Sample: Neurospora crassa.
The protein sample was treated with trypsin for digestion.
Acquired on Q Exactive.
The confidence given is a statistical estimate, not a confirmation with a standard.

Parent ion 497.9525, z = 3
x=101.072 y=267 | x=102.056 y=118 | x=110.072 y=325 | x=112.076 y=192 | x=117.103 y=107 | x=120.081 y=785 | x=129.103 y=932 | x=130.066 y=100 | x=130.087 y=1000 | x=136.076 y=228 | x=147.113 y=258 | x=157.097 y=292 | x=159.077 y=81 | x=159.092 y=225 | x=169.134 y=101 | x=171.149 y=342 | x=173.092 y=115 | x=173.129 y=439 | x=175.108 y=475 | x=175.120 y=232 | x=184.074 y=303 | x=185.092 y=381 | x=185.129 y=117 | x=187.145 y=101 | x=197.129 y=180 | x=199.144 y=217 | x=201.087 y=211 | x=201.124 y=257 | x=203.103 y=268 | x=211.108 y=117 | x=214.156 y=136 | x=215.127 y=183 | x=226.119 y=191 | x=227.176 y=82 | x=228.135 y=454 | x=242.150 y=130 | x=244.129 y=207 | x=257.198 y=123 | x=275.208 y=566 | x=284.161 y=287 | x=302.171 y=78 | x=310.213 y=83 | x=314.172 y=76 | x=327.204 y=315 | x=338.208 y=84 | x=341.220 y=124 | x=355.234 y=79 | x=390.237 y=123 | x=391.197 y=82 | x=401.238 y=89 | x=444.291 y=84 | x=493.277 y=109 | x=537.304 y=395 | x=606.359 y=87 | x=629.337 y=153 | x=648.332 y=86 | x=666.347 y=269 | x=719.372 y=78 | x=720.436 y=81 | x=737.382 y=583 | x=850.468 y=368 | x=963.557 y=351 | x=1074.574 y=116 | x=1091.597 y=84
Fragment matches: imm. Q (101.072); imm. E (102.056); imm. F (120.081); y1-H2O+ (129.103); y1-NH3+ (130.087); y1+ (147.113); int VV-CO (171.149); int AE-CO (173.092); int TV-CO (173.129); a2+ (175.108); b2-H2O+ (185.092); int LA (185.129); int VV (199.144); int AE (201.087); int TV (201.124); b2+ (203.103); int QL-CO (214.156); int LL (227.176); int VQ (228.135); int QL (242.150); int DK (244.129); y2-H2O+ (257.198); y2+ (275.208); b3-H2O+ (284.161); b3+ (302.171); int LAE (314.172); int VVQ (327.204); int VQL (341.220); int QLL (355.234); y3+ (390.237); int FDK (391.197); b4+ (401.238); y4+ (537.304); y5-H2O+ (648.332); y5+ (666.347); y6-H2O+ (719.372); y6+ (737.382); y7+ (850.468); y8+ (963.557)
Sequences that fit:
1) TTVVQLLAEFDKK (prob. 99%)
PTMs: none
Elemental formula: C68H114N16O21
Theoretical neutral mass: 1490.8344 Da
Mass error: +0.8 ppm
Cleavages seen: 11 of 12
Protein match: Midasin (NCU06468, Q7RYV1)
Residues: 1406-1418
Order taken from the database: none